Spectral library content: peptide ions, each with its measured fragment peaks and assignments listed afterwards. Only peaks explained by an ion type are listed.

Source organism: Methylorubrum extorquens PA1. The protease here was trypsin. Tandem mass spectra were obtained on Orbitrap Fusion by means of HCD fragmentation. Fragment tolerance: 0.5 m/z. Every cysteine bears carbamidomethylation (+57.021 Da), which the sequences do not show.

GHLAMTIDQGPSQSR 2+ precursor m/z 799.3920
195.0   100 [b2+]
308.1   64 [b3+]
874.7   37 [y8+]
379.2   36 [b4+]
987.6   26 [y9+]
1088.6   25 [y10+]
510.3   24 [b5+]
167.1   23 [a2+]
1219.6   23 [y11+]
574.3   20 [y5+]
759.4   19 [y7+]
1290.8   18 [y12+]
611.4   17 [b6+]
290.1   17 [b3-H2O+]
1220.5   17 [y11+ 13C]
631.4   11 [y6+]
614.3   10 [y6-NH3+]
593.4   10 [b6-H2O+]
1273.7   9 [y12-NH3+]
612.4   9 [b6+ 13C]
875.8   9 [y8+ 13C]
970.7   8 [y9-NH3+]
Conf.: 0.99

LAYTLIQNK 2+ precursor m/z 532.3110
136.1   100 [Y immonium]
157.1   82 [a2+]
879.7   73 [y7+]
716.6   64 [y6+]
615.4   58 [y5+]
502.3   55 [y4+]
185.1   55 [b2+]
261.1   35 [y2+]
371.2   22 [y3-H2O+]
503.3   20 [y4+ 13C]
880.5   19 [y7+ 13C]
389.2   18 [y3+]
616.4   18 [y5+ 13C]
717.5   15 [y6+ 13C]
440.3   15 [y7++]
950.5   14 [y8+]
147.1   10 [y1+]
951.7   8 [y8+ 13C]
544.3   7 [b5-H2O+]
Conf.: 0.99

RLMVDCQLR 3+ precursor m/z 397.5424
401.2   100 [b3+]
500.3   40 [b4+]
270.2   40 [b2+]
288.2   38 [y2+]
576.5   38 [y4+]
373.2   38 [a3+]
175.1   37 [y1+]
416.2   33 [y3+]
615.3   29 [b5+]
691.4   29 [y5+]
402.2   27 [b3+ 13C]
577.4   16 [y4+ 13C]
501.3   15 [b4+ 13C]
417.2   9 [y3+ 13C]
692.5   8 [y5+ 13C]
201.1   8 [b3++]
157.1   7 [y1-H2O+]
674.3   7 [y5-NH3+]
253.1   7 [b2-NH3+]
Conf.: 0.99

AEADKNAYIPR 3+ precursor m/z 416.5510
173.0   100 [a2+]
272.2   91 [y2+ or b3+]
733.5   77 [y6+]
619.4   64 [y5+]
548.4   63 [y4+]
201.1   52 [b2+]
385.2   51 [y3+]
524.5   43 [y9++]
734.5   41 [y6+ 13C]
175.1   41 [y1+]
136.1   33 [Y immonium]
620.5   32 [y5+ 13C]
255.2   27 [y2-NH3+ or b3-NH3+]
431.4   25 [y7++]
549.3   18 [y4+ 13C]
386.1   13 [y3+ 13C]
244.1   12 [a3+]
588.9   10 [y10++]
700.5   9 [b7+]
629.4   9 [b6+]
488.7   8 [b9++ or y8++]
254.1   8 [b3-H2O+ or y2-H2O+]
369.2   5 [b4-H2O+]
Conf.: 0.99